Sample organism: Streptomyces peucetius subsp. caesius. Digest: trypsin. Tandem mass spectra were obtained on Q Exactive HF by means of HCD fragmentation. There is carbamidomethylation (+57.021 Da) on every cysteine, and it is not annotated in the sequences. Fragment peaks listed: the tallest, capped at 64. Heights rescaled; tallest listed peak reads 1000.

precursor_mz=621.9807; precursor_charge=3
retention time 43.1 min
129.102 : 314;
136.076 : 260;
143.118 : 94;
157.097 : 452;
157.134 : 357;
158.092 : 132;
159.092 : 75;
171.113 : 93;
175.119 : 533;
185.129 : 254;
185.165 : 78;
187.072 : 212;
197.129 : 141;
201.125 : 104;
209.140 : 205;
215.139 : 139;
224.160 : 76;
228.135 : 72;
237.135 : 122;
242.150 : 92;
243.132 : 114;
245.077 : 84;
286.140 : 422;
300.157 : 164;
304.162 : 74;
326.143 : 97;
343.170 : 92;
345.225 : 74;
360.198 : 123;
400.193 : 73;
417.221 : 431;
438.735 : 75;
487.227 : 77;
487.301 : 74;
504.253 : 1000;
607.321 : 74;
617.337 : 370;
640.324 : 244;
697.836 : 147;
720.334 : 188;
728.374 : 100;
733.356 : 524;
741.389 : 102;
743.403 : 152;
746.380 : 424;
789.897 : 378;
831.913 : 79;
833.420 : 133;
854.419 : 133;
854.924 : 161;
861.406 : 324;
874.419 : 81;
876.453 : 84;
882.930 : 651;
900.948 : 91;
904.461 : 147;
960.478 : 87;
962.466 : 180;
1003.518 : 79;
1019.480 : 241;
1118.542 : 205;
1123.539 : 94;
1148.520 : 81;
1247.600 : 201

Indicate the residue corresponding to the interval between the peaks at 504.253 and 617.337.
Delta = 113.084; match: leucine or isoleucine (L/I) (residue mass 113.084).

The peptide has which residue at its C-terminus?
That is arginine (R).

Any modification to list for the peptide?
No reportable modification.

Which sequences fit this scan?
- VGELADRYVDELSGGQR | high

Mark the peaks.
y5 (504.25), y16^2 (882.93), y1 (175.12), y13^2 (733.36), b2 (157.10), y4 (417.22), y7 (746.38), b3 (286.14), y14^2 (789.90), y6 (617.34), int LA-28 (157.13), y8 (861.41), a2 (129.10), imm. Y (136.08), int LA (185.13), y11^2 (640.32), int GE (187.07), b10 (1118.54), b11 (1247.60), int GEL (300.16), y15^2 isotope (854.92), y12^2 (697.84), b8 (904.46), int EL-28 (215.14), y15^2 (854.42), y1-17 (158.09), y3 (360.20), int EL (243.13), int LS (201.13), b7 (741.39), y7-18 (728.37), y10 (1123.54), y3-17 (343.17), y9 (960.48), a8 (876.45), int DE (245.08), y16-17^2 (874.42), b9 (1003.52), y5-17 (487.23), y4-17 (400.19)

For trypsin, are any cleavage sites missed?
Yes: after R7 (1 in all).

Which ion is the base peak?
The peak at m/z 504.253 is the ion y5, which here means the last 5 residues (SGGQR), charge 1+.

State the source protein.
ABC transporter ATP-binding protein (OGH68_07720, A0ABY6I3F8), residues 133 to 149.

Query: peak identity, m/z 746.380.
The signal at m/z 746.380 corresponds to y7, namely the last 7 residues (ELSGGQR), charge 1+.